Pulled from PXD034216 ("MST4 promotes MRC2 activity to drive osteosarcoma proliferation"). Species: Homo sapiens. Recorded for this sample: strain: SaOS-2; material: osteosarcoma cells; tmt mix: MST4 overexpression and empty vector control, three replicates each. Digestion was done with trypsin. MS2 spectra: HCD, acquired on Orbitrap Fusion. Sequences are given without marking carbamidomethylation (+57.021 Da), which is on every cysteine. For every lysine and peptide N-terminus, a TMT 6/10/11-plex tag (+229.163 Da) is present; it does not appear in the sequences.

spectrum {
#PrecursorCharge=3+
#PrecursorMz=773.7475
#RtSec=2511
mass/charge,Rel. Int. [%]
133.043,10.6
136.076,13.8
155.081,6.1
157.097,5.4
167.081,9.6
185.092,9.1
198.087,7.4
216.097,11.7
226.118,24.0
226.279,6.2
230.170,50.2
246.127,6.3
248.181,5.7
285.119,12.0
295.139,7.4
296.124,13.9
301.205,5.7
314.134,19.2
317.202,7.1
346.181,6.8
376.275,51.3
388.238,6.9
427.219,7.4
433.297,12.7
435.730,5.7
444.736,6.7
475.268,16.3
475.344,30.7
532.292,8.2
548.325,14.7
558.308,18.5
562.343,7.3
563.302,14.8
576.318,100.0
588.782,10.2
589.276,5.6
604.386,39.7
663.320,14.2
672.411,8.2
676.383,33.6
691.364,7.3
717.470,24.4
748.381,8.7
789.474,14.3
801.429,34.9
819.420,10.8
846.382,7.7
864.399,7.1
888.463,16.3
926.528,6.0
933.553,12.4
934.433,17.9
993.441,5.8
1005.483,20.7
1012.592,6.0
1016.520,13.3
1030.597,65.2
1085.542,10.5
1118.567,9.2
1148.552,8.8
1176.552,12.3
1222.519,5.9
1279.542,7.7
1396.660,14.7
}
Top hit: SASTPQSQCLPSEIEVK [99%]
Calculated mass: 2318.2194 Da
Mass error: +0.6 ppm
Share of listed intensity explained: 65%
Bonds covered: 14 of 16
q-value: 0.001
Species: Homo sapiens
Fragment matches: 376.28 (y1), 475.34 (y2), 604.39 (y3), 717.47 (y4), 933.55 (y6), 1030.60 (y7), 317.20 (b1), 388.24 (b2), 475.27 (b3), 576.32 (b4), 801.43 (b6), 888.46 (b7), 1016.52 (b8), 1176.55 (b9), 1012.59 (y7-H2O), 558.31 (b4-H2O), 548.33 (a4), 1148.55 (a9), 157.10 (PS-CO internal), 167.08 (PS-H2O internal), 185.09 (PS internal), 198.09 (QS-H2O internal), 216.10 (QS internal), 226.12 (PQ internal), 296.12 (PSE-H2O internal), 314.13 (PSE internal), 427.22 (LPSE internal), 133.04 (Imm-C(cam)), 230.17 (tag ion)